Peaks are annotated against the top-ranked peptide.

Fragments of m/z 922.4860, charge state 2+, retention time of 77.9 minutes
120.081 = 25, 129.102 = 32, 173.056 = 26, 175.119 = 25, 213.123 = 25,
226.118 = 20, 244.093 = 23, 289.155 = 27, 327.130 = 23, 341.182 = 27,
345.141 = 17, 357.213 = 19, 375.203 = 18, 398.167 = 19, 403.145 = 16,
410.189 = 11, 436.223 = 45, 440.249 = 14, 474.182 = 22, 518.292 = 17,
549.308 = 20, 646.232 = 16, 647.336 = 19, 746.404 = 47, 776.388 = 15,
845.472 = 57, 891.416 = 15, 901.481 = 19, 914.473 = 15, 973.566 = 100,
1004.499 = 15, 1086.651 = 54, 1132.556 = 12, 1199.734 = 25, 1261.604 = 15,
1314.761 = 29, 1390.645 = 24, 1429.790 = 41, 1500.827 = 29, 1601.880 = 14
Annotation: [(175.119, "y1"), (403.145, "internal-TADD"), (518.292, "y4"), (647.336, "y5"), (746.404, "y6"), (776.388, "b14-NH3++"), (845.472, "y7"), (973.566, "y8"), (1086.651, "y9"), (1199.734, "y10"), (1314.761, "y11"), (1429.790, "y12"), (1500.827, "y13"), (1601.880, "y14")]
Potential peptides:
1. [+42.0106]-EATADDLIKVVEELTR (0.99)
Calculated monoisotopic mass: 1842.9575 Da
Mass error: -0.0 ppm
Matched intensity: 47%
Bond coverage: 12 of 15
Protein's organism: Homo sapiens
Residues the ladder does not order: E1-A2, E13-T15

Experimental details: Origin (species): Homo sapiens. Experimental condition: clinical group: histologically normal; time: adult; material: natural killer cells; extract: basic reversed-phase peptide fractionation; method: basic reversed-phase fractionation, LTQ Orbitrap Elite; fraction: 20. The digest was prepared with trypsin. Fragmentation used: HCD.